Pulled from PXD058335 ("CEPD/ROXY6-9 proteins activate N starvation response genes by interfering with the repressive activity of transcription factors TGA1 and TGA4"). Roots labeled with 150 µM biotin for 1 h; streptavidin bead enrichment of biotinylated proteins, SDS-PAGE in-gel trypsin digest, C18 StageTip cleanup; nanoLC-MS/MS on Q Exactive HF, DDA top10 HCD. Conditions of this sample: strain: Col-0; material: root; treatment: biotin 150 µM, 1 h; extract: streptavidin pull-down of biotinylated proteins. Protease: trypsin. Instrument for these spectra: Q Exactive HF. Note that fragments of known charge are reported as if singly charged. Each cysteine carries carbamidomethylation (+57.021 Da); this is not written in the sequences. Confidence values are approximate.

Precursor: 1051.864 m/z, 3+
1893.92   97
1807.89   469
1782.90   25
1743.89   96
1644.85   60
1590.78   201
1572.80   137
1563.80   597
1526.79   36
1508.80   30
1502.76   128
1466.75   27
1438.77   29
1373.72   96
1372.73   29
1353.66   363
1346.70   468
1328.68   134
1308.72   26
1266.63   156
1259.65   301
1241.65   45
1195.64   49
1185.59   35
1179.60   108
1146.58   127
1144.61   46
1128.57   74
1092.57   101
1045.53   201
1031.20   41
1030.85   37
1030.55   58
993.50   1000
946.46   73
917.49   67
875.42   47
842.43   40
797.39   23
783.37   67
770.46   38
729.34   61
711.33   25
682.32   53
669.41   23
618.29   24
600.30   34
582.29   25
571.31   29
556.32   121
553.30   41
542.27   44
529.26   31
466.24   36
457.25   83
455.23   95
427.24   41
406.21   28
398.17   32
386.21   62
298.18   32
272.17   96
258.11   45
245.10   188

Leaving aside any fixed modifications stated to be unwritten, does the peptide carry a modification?
Yes, oxidation on M15.

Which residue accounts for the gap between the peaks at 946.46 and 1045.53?
Here the gap is 99.07, a match for valine (V) with its residue mass of 99.07.

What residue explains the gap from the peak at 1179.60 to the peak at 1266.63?
With a residue mass of 87.03, serine (S) matches the gap of 87.03.

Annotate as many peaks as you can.
466.24 [y4], 682.32 [y6 +SE], 783.37 [y7 +T], 993.50 [y9 +PL], 1092.57 [y10 +V], 1179.60 [y11 +S], 1266.63 [y12 +S], 1353.66 [y13 +S], 1466.75 [y14 +I], 1563.80 [y15 +P], 1807.89 [y17 +PM[Oxidation]], 406.21 [b3 +KYN], 618.29 [b5 +PD], 875.42 [b8 +GSL], 946.46 [b9 +A], 1045.53 [b10 +V], 1146.58 [b11 +T], 1346.70 [b13 +LS], 1590.78 [b15 +PM[Oxidation]], 1743.89 [y17-CH4SO], 1128.57 [b11-H2O], 1241.65 [b12-H2O], 1328.68 [b13-H2O], 1526.79 [b15-CH4SO], 1782.90 [b17-H2O], 245.10 [int. PM[Oxidation]], 298.18 [int. LSP], 455.23 [int. PM[Oxidation]PI], 542.27 [int. PM[Oxidation]PIS], 571.31 [int. PISSSV]

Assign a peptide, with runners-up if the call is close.
KYNPDGSLAVTLSPM[Oxidation]PISSSVPLTSEFGSR
Assignment confidence: almost certain